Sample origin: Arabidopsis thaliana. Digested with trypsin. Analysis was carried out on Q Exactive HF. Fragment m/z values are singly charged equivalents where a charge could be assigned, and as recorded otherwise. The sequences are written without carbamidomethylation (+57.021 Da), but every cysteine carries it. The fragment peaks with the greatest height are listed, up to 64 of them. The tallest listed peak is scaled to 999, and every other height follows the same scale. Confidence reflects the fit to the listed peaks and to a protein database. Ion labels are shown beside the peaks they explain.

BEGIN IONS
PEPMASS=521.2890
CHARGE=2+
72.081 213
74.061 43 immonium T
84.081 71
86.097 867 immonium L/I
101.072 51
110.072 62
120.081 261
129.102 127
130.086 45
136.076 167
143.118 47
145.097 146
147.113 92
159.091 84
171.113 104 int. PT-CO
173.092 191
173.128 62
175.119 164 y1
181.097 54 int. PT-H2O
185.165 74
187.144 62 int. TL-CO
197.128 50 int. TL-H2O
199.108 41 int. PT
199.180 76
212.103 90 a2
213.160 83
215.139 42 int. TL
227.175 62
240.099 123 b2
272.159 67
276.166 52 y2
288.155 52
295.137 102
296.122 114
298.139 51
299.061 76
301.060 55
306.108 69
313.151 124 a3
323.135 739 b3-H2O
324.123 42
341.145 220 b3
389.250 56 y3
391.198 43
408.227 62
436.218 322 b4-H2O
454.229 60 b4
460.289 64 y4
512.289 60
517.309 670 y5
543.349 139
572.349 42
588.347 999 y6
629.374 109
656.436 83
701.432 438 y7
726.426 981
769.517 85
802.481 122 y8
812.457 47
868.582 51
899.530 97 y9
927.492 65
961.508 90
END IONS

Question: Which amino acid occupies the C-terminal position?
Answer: R = arginine.

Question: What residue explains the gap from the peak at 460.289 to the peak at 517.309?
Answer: The distance between the peaks is 57.020, which fits the residue mass of glycine (G), 57.021.

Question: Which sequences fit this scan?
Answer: {"(+27.99)-NPTLAGALTR": 0.90}